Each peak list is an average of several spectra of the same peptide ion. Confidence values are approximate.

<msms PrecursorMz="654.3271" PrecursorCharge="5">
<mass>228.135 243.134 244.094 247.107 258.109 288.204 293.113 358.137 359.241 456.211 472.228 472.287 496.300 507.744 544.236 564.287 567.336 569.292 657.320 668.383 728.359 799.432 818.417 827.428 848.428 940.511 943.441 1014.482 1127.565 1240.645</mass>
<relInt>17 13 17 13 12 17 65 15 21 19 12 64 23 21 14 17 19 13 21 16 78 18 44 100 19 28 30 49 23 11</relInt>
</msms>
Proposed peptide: EREELAVINDQFGAPTGAELLADC(cam)TAHAIR (confident, 99%)
Mods: carbamidomethylation on C24
Share of listed intensity explained: 78%
Bond coverage: 15 of 29
From protein: dTDP-4-dehydrorhamnose reductase (rfbD, P37760)
Residues: 172-201
Species: Escherichia coli
Residues the ladder does not order: E1-E4, N9-A14, P15-E19, D23-C24, I29-R30
Fragment ions: 228.135 internal-IN | 243.134 internal-EL | 244.094 internal-DQ | 258.109 internal-GAE | 288.204 y2 | 358.137 internal-NDQ | 359.241 y3 | 456.211 internal-PTGAE | 472.228 y8++ | 496.300 y4 | 507.744 y9++ | 544.236 b4 | 564.287 y10++ | 567.336 y5 | 569.292 internal-PTGAEL | 657.320 b5 | 668.383 y6 | 728.359 b6 | 799.432 a7 | 827.428 b7 | 848.428 y16++ | 940.511 b8 | 943.441 y8 | 1014.482 y9 | 1127.565 y10 | 1240.645 y11

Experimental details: Sample: Escherichia coli. Ions fragmented via HCD.